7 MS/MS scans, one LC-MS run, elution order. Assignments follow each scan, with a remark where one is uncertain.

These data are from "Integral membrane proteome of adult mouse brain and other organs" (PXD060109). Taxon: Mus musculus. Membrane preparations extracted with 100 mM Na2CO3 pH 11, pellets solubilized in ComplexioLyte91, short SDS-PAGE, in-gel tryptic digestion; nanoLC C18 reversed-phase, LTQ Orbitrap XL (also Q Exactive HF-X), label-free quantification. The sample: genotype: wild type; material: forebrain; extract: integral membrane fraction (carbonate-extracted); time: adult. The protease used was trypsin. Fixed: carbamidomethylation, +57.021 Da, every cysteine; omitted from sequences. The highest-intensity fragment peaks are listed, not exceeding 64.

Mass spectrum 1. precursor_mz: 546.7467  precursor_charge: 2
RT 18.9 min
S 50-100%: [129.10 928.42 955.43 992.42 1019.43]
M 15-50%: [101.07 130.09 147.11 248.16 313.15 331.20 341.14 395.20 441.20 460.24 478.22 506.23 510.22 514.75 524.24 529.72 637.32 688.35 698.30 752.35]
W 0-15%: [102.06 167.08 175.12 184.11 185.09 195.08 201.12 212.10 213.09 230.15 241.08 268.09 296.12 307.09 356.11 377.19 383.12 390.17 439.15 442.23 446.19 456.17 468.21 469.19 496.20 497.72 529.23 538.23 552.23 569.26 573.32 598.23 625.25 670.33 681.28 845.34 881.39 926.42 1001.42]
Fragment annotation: no assignments
Matches: unidentified

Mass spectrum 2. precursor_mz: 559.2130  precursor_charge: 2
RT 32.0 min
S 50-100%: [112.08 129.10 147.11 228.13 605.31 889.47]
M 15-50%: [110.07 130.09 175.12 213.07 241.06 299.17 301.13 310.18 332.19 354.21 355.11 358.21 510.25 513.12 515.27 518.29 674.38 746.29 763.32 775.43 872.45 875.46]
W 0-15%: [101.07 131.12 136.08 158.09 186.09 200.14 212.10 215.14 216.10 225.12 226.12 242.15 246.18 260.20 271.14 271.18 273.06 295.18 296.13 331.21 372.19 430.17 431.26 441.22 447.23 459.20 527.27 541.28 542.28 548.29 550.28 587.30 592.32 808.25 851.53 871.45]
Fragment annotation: no assignments
Matches: no confident match

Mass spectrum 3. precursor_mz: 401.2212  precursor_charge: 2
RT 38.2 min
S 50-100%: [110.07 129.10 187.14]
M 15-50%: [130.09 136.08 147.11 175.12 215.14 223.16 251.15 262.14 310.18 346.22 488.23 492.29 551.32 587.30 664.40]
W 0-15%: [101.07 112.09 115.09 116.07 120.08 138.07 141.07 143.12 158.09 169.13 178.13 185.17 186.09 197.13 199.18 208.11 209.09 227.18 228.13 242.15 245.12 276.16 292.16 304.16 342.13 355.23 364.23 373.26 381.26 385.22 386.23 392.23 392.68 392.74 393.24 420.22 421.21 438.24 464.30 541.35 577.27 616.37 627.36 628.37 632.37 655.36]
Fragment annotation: 147.11 (y1), 262.14 (y2), 488.23 (y4), 587.30 (y5), 215.14 (b2), 129.10 (y1-H2O), 130.09 (y1-NH3), 197.13 (b2-H2O), 187.14 (a2), 342.13 (internal PED)
Matches:
1. TLVPEDK: 40%

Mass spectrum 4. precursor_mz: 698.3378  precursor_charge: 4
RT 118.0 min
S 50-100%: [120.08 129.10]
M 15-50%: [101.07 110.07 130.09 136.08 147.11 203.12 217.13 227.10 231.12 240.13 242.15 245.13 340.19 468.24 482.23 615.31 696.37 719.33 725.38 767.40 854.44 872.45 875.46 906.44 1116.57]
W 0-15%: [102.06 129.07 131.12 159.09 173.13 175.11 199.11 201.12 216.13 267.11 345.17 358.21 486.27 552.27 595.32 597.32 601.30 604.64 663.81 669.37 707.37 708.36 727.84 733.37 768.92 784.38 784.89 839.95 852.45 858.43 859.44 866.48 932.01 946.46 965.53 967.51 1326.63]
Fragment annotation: no assignments
Matches: none found

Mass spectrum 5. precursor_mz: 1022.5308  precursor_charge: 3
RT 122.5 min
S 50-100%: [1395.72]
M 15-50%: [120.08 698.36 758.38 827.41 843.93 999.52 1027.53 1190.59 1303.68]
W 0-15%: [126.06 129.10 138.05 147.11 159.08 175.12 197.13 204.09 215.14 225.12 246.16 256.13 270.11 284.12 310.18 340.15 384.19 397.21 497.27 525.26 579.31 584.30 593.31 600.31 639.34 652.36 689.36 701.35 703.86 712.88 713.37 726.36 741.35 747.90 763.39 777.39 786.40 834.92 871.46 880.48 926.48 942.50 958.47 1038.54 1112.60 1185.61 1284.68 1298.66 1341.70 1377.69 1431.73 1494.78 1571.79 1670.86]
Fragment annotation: no assignments
Matches: no peptide assigned
Part of the spectrum fits: EIDPGTQLYTVTSSLEYK [z=2] - 147.11 (y1), 310.18 (y2), 639.34 (y5), 827.41 (y7), 1027.53 (y9), 1190.59 (y10), 1303.68 (y11), 1431.73 (y12)

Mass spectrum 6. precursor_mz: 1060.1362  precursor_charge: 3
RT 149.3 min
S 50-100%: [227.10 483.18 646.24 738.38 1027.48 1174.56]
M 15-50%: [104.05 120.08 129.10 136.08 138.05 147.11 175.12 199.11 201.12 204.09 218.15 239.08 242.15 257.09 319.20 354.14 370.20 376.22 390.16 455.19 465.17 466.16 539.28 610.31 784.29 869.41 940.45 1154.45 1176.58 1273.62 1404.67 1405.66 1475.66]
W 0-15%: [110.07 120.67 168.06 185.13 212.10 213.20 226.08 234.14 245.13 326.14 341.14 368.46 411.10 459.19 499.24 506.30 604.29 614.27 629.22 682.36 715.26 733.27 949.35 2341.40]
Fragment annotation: no assignments
Matches: none found

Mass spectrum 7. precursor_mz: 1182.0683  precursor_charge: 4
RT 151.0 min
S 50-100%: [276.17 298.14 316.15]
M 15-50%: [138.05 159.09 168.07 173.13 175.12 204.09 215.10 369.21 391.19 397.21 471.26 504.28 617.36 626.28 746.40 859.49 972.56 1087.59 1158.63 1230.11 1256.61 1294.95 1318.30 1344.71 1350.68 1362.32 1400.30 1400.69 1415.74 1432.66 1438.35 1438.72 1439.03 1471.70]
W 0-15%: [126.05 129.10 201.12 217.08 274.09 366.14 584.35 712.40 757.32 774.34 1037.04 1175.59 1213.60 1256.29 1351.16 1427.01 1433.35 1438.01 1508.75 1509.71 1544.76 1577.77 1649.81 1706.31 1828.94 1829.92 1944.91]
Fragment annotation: no assignments
Matches: no reliable match